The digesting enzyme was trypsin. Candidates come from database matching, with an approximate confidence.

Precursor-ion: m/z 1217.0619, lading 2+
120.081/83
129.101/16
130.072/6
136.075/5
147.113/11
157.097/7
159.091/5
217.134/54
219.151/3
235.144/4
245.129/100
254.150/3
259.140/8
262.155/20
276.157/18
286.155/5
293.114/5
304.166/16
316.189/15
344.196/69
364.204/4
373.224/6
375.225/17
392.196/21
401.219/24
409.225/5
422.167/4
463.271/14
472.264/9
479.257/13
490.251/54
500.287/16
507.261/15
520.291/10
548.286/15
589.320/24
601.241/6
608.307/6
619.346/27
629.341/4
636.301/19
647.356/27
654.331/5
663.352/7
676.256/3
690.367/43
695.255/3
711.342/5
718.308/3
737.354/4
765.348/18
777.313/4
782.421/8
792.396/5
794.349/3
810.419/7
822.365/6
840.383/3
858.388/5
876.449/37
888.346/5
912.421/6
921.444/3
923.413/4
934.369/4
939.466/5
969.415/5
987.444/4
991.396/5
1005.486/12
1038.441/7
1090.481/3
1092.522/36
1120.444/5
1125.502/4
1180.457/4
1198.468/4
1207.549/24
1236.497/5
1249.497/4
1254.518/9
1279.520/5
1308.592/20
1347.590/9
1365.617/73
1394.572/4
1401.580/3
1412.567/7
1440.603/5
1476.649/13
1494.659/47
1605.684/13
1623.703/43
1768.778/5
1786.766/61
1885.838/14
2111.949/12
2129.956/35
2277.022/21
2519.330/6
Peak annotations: 120.081 [imm(F)], 129.101 [a2], 136.075 [imm(Y)], 147.113 [y1], 157.097 [b2], 159.091 [imm(W)], 217.134 [FP-CO internal], 245.129 [FP internal], 276.157 [y2], 286.155 [b3-H2O], 293.114 [YE internal], 304.166 [b3], 344.196 [VFP internal], 373.224 [a4], 375.225 [y3], 392.196 [FPF internal], 401.219 [b4], 490.251 [y4], 507.261 [PFVY internal], 520.291 [a5], 548.286 [b5], 589.320 [y5], 629.341 [b6-H2O], 636.301 [PFVYE internal], 647.356 [b6], 690.367 [y6], 765.348 [PFVYEE internal], 782.421 [a7], 810.419 [b7], 876.449 [y7], 921.444 [b8-H2O], 939.466 [b8], 1005.486 [y8], 1092.522 [y9], 1207.549 [y10], 1308.592 [y11], 1365.617 [y12], 1476.649 [y13-H2O], 1494.659 [y13], 1605.684 [y14-H2O], 1623.703 [y14], 1786.766 [y15], 1885.838 [y16], 2111.949 [y18-H2O], 2129.956 [y18], 2277.022 [y19]
Proposed peptide: GVFPFVYEEGTDSEWTVDVEK [very strong]
Modified residues: none
Elemental formula: C112H157N23O38
Error: +1.3 ppm
Cleavages seen: 19 of 20
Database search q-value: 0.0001
Precursor neutral mass: 2432.109 Da
Order taken from the database: G1-V2